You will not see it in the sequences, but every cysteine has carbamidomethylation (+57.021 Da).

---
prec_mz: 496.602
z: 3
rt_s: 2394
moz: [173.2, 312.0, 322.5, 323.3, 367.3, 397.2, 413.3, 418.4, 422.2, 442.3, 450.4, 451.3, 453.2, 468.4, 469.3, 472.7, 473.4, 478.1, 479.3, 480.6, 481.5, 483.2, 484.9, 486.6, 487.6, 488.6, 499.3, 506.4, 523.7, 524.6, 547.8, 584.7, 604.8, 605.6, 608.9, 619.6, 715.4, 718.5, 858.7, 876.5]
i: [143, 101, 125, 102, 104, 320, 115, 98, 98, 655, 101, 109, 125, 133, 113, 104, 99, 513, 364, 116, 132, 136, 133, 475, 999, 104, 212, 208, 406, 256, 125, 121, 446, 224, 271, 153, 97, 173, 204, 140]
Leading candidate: FNDLDLGTIGGLPR
Assignment confidence: 0.90
Close rivals: none in contention
PTMs: none | Monoisotopic mass: 1486.7780 Da | Bond coverage: 5 of 13
Assignments:
mz,ion
442.3,y_4
486.6,b_9-H2O++
523.7,b_10++
608.9,b_12++
499.3,y_5
718.5,b_6
876.5,b_8
367.3,y_3-H2O

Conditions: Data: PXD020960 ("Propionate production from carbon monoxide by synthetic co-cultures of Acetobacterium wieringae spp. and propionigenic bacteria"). Species listed for the study: Acetobacterium wieringae and Anaerotignum neopropionicum DSM 3847. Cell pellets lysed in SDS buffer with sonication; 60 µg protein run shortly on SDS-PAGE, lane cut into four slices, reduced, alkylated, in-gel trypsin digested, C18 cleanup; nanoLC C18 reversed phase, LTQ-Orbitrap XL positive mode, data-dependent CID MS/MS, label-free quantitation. Enzyme: trypsin. The fragments were produced by CID. Fragment tolerance: 0.5 m/z.